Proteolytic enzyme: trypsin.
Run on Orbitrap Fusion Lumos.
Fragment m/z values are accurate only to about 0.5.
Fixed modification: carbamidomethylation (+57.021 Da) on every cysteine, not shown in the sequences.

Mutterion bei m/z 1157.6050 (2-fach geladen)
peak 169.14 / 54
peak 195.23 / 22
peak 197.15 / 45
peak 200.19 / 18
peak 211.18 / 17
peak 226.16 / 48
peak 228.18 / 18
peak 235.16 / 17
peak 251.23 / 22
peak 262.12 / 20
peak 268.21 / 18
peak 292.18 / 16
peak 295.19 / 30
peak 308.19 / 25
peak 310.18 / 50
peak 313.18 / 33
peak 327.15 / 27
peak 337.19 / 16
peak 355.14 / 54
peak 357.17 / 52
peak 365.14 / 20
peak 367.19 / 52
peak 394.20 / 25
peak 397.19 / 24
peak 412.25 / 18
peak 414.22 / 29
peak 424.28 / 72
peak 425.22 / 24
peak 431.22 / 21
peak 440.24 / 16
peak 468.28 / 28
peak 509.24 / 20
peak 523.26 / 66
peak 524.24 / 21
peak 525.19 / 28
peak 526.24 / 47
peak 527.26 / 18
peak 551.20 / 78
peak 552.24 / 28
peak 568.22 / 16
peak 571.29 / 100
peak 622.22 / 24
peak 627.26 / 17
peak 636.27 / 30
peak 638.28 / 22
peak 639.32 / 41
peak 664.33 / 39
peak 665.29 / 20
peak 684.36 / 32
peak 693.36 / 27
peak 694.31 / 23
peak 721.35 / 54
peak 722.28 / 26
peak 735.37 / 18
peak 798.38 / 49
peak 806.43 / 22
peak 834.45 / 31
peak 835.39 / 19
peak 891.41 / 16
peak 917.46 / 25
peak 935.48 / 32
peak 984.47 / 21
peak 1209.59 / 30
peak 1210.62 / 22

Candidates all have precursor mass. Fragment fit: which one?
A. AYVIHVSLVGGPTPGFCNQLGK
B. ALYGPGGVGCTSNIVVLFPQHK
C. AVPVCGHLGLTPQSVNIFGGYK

Answer: C, AVPVCGHLGLTPQSVNIFGGYK.

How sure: 98%
Ion assignments: 268.21: b3, 292.18: y2-H2O, 310.18: y2, 367.19: y3 or b4, 424.28: y4, 425.22: y4 isotope, 509.24: b5-H2O, 527.26: b5, 571.29: y5, 684.36: y6, 693.36: a7, 721.35: b7, 722.28: b7 isotope, 798.38: y7, 806.43: a8, 834.45: b8, 835.39: b8 isotope, 891.41: b9, 984.47: y9, 1209.59: y11, 1210.62: y11 isotope